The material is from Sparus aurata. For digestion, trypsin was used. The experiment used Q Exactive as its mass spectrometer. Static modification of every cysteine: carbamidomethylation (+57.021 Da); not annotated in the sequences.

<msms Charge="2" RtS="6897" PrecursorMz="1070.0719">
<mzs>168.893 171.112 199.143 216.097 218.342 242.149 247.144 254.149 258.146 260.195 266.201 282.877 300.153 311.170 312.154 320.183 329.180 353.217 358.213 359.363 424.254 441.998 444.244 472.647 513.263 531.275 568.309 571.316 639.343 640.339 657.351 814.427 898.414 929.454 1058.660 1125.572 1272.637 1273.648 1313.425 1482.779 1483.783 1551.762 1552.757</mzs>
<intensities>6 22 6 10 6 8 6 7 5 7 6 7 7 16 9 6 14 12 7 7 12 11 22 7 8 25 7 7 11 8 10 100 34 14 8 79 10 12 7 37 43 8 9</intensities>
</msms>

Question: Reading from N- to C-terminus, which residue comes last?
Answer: K, lysine.

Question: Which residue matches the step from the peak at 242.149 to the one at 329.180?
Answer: They sit 87.031 apart, and that matches serine (S) (residue mass 87.032).

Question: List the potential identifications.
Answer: AVASLNTPLFPVDPSVSPAEK
Probability: 0.99

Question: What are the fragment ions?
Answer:
171.112	b2
216.097	int NT
242.149	b3
258.146	y2-H2O
311.170	b4-H2O
312.154	int PVD
329.180	b4
358.213	int PLF
424.254	b5-H2O
444.244	y4
513.263	y5-H2O
531.275	y5
639.343	b7-H2O
657.351	b7
814.427	y8
929.454	y9
1125.572	y11
1272.637	y12
1273.648	y12 iso1
1482.779	y14
1483.783	y14 iso1

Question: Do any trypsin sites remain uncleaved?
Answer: Missed cleavages: none.

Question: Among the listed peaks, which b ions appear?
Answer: b2, b3, b4 and b7.